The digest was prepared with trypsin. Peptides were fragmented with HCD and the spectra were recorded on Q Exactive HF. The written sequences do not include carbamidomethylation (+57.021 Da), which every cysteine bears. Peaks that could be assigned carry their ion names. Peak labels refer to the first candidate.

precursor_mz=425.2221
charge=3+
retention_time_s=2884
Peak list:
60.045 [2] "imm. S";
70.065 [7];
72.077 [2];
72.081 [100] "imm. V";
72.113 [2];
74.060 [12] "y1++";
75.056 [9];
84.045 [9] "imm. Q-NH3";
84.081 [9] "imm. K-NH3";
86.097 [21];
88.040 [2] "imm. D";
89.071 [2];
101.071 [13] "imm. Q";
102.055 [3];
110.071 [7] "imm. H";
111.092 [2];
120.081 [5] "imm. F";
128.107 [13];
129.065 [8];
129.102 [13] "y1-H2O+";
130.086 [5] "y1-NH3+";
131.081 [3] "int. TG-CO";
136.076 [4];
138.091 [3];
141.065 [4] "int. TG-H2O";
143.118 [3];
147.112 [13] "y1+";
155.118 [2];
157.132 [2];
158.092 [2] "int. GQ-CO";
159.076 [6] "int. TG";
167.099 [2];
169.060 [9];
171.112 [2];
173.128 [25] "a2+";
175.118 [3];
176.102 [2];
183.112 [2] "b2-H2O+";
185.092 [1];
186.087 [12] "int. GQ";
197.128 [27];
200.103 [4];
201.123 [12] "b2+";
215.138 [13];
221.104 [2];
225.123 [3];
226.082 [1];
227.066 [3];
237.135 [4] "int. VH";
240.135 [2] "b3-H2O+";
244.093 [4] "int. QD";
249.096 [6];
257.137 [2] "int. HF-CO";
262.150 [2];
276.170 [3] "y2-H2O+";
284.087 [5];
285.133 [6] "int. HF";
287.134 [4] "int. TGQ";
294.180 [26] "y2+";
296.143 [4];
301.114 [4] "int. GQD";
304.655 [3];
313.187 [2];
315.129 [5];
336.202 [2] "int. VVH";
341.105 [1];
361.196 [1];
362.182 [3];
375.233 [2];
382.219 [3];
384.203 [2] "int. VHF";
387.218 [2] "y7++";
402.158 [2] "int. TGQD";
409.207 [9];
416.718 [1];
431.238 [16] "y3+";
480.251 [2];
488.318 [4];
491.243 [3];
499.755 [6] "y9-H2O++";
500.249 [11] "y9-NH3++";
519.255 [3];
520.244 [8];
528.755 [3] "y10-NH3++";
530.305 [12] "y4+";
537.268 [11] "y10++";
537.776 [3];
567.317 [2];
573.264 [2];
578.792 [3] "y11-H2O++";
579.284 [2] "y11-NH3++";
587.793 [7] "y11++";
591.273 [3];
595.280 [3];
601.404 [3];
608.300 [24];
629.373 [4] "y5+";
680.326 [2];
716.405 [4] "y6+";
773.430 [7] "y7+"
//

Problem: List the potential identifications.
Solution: VTGQDGSVVHFK, probability 99%